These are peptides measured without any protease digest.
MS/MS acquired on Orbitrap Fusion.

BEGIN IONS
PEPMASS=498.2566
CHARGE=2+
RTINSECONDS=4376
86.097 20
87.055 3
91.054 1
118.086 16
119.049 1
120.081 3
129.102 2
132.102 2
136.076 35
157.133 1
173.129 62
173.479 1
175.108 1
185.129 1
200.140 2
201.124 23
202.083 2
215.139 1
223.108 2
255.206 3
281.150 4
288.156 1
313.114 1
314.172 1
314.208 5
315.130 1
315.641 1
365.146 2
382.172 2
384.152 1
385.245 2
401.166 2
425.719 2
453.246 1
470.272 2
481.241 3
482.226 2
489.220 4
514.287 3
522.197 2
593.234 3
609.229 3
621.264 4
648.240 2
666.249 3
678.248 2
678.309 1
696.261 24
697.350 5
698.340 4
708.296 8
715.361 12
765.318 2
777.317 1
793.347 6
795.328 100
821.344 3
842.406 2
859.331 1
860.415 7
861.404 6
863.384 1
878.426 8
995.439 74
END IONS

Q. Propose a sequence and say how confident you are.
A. SLLAENSYV (very high, 99%)

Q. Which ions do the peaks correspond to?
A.
  86.097 immonium L/I
  87.055 immonium N
  118.086 y1
  136.076 immonium Y
  157.133 int LA-28
  173.129 a2
  185.129 int LA
  201.124 b2
  202.083 int NS
  281.150 y2
  314.172 int LAE
  314.208 b3
  315.130 int AEN
  365.146 int NSY
  385.245 b4
  482.226 y4
  514.287 b5
  697.350 b7-18
  698.340 b7-17
  715.361 b7
  860.415 b8-18
  861.404 b8-17
  878.426 b8